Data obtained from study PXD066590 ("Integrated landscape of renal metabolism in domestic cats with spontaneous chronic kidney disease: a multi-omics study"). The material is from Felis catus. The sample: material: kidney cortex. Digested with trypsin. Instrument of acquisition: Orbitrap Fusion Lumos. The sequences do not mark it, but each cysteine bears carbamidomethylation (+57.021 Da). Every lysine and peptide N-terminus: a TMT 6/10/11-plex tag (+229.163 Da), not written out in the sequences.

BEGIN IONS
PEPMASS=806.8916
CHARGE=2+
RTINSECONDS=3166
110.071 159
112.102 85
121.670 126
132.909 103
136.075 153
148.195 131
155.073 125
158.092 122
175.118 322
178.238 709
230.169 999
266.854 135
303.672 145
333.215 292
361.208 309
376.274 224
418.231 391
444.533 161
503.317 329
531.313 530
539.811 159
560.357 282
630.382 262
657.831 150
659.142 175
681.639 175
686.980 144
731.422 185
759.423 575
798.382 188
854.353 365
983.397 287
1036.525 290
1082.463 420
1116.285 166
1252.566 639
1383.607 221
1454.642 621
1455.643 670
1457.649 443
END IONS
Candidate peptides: {"MGIVEYNNQCR": "99%"}
Mods: only the fixed ones; Chemical formula: C64[13C]4H110N19[15N]O21S2; Calculated monoisotopic mass: 1611.7700 Da; Precursor error: -0.9 ppm; Cleavages seen: 7 of 10; Source protein: isoleucine--tRNA ligase (IARS1, A0ABI7X2A0); Residues: 151-161; Neutral mass: 1611.769 Da; Residues the ladder does not order: Y6-N7, N8-C10
Fragment matches:
| m/z | ion |
|---|---|
| 230.17 | tag ion |
| 1252.57 | y10 |
| 759.42 | b5 |
| 531.31 | b3 |
| 1082.46 | y8 |
| 418.23 | b2 |
| 854.35 | y6 |
| 503.32 | a3 |
| 175.12 | y1 |
| 361.21 | b1 |
| 333.22 | a1 |
| 1036.53 | b7 |
| 983.40 | y7 |
| 630.38 | b4 |
| 798.38 | precursor-NH3(2+) |
| 136.08 | immonium Y |
| 158.09 | y1-NH3 |